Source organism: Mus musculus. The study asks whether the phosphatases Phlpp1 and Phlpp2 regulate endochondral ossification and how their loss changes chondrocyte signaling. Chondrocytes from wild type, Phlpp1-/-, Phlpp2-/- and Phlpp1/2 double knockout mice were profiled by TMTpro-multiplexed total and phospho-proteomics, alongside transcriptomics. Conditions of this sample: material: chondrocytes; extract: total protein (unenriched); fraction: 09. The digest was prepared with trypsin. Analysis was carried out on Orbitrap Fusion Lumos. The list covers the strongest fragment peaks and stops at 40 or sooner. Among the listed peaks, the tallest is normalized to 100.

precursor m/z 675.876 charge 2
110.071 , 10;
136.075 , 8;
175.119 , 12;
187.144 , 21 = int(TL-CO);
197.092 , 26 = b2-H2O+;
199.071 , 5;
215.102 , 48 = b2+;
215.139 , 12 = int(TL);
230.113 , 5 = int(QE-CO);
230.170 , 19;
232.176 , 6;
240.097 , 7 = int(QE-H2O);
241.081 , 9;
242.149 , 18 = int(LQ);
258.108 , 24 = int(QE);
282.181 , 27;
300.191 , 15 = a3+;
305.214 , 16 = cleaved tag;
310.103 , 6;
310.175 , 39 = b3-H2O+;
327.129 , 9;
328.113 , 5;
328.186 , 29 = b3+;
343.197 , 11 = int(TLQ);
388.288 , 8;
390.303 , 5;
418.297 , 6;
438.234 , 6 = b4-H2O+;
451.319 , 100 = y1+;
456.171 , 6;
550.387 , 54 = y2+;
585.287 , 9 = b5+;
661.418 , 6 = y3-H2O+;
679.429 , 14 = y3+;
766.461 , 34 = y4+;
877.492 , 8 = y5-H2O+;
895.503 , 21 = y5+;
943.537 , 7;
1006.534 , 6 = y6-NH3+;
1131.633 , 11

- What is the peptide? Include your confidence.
  (ac)-ATLQESEVK(tmtpro) [confident]

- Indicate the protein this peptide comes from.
  Lysine--tRNA ligase (Kars1, Q99MN1), residues 2 to 10.

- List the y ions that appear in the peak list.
  y1, y2, y3, y4 and y5.

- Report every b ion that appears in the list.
  b2, b3 and b5.

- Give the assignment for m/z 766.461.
  Peak at m/z 766.461, assigned y4+: the last 4 residues (SEVK), charge 1+.